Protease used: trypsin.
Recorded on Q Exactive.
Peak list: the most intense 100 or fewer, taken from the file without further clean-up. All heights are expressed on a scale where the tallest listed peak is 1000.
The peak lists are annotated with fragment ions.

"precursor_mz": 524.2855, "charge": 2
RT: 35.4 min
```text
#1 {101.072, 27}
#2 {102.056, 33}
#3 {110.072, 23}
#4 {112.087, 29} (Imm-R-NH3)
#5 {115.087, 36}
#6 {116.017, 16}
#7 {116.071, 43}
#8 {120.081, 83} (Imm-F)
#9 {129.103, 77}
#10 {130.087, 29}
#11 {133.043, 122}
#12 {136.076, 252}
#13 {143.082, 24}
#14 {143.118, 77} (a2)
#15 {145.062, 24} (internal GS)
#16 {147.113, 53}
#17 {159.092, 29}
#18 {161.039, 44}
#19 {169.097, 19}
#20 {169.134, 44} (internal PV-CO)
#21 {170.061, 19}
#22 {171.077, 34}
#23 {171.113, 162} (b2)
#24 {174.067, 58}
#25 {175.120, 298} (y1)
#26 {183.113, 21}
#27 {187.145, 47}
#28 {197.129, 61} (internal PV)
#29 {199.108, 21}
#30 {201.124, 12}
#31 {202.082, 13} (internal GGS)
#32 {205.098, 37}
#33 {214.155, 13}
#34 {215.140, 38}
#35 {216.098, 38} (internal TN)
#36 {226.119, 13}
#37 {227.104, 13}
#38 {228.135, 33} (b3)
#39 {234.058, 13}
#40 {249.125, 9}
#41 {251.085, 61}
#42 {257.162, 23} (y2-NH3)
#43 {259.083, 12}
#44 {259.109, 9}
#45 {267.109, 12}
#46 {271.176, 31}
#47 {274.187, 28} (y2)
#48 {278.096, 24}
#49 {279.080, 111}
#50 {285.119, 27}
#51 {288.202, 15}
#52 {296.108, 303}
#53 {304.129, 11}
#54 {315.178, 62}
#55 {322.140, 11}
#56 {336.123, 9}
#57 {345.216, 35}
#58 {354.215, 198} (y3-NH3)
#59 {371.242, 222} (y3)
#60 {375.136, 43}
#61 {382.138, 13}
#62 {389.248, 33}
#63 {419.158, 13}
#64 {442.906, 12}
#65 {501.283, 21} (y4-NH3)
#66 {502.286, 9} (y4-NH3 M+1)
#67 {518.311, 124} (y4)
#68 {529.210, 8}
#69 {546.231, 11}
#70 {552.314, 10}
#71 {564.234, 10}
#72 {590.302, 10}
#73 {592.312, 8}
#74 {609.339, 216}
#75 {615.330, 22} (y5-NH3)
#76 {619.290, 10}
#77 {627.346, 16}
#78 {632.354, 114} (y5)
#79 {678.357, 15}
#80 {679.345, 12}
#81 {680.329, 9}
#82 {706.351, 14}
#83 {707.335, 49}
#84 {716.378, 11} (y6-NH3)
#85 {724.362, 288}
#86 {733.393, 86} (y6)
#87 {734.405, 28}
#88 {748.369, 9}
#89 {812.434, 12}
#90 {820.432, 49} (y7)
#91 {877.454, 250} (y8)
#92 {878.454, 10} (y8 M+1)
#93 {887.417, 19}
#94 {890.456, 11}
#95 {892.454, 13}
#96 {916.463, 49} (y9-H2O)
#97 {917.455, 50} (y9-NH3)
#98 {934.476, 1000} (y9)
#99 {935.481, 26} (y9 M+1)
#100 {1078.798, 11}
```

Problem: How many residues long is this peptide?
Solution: The peptide is 10 residues long.

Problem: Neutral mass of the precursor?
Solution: It comes to 1046.556 Da, via (m/z − 1.00728) × 2.

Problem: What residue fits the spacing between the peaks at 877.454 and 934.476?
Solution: The two peaks differ by 57.022; this matches glycine (G), residue mass 57.021.

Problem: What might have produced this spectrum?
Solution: IGGSTNFPVR 0.99

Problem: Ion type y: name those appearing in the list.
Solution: y1, y2, y3, y4, y5, y6, y7, y8 and y9.

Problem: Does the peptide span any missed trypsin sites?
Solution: None were missed.

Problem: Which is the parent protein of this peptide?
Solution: RelA/SpoT family protein (HMPREF9195_01910, A0AA87NL38, Treponema medium), residues 548 to 557.